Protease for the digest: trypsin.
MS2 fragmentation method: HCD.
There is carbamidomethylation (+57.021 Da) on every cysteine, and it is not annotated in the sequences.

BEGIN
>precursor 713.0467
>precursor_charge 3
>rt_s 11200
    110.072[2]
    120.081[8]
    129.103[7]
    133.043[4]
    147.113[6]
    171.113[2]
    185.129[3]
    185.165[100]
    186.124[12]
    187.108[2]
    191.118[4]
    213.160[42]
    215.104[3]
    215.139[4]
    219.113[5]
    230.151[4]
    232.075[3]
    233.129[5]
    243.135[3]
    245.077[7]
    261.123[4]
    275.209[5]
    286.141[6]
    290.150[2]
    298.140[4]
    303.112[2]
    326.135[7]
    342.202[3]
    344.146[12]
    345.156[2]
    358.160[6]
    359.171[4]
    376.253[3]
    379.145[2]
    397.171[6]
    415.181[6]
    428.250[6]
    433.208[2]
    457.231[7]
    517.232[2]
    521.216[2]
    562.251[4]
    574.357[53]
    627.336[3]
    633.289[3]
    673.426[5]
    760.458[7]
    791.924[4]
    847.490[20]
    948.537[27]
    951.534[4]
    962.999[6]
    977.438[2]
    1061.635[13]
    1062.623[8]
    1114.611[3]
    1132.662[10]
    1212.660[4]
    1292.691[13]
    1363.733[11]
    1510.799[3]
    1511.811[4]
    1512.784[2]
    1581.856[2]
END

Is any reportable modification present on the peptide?
No, there is none to report.

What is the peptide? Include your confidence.
  VIEDVAFACALTSSVPTTKK (confidence 99%)

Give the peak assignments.
185.165 [a2]; 574.357 [y5]; 213.160 [b2]; 948.537 [y9]; 847.490 [y8]; 1292.691 [y12]; 344.146 [int(EDV)]; 1363.733 [y13]; 1132.662 [y11]; 120.081 [Imm-F]; 245.077 [int(ED)]; 326.135 [int(EDV-H2O)]; 457.231 [b4]; 760.458 [y7]; 129.103 [y1-H2O]; 286.141 [int(DVA)]; 428.250 [int(PTTK)]; 147.113 [y1]; 415.181 [int(EDVA)]; 358.160 [int(IED)]; 962.999 [y18++]; 219.113 [int(AF)]; 275.209 [y2]; 673.426 [y6]; 1511.811 [y14 M+1]; 191.118 [int(AF-CO)]; 215.139 [int(LT)]; 230.151 [y4-H2O++]; 133.043 [Imm-C(cam)]; 185.129 [int(AL)]; 1510.799 [y14]; 243.135 [int(IE)]; 232.075 [int(AC)]; 627.336 [b6]; 342.202 [b3]; 215.104 [int(DV)]; 376.253 [y3]; 303.112 [int(ACA)]; 187.108 [int(SV)]; 290.150 [int(AFA)]; 171.113 [int(VA)]; 433.208 [int(DVAF)]; 379.145 [int(FAC)]

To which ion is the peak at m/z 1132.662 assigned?
The peak at m/z 1132.662 is the ion y11, which here means the last 11 residues (ALTSSVPTTKK), charge 1+.

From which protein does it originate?
Helicase-like transcription factor (HLTF, Q14527), residues 434 to 453.

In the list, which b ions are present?
b2, b3, b4 and b6.

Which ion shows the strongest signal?
m/z 185.165 is assigned as a2, that is, the first 2 residues (VI), charge 1+, minus CO.